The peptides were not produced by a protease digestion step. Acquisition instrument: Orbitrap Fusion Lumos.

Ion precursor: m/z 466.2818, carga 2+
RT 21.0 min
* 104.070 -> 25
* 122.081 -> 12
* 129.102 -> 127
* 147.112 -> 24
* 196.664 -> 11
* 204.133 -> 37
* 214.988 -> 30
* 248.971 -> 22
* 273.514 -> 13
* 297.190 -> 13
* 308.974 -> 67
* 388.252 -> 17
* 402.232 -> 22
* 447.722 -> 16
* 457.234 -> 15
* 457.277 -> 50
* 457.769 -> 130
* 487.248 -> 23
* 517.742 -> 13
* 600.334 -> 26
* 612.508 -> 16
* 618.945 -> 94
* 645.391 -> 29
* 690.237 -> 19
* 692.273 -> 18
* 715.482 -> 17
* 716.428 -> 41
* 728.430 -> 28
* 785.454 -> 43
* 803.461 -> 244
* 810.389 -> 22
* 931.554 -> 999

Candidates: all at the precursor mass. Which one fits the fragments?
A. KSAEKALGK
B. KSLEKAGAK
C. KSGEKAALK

KSAEKALGK (A). Matched fragment ions of the b and y series: 9 for A, 5 for B and 5 for C.

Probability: 0.99
Assignments: parent = 931.554, y8 = 803.461, parent-NH3^2+ = 457.769, y1-H2O = 129.102, parent-H2O^2+ = 457.277, b8 = 785.454, y7 = 716.428, y2 = 204.133, y6 = 645.391, b7 = 728.430, y1 = 147.112, y8^2+ = 402.232, y4 = 388.252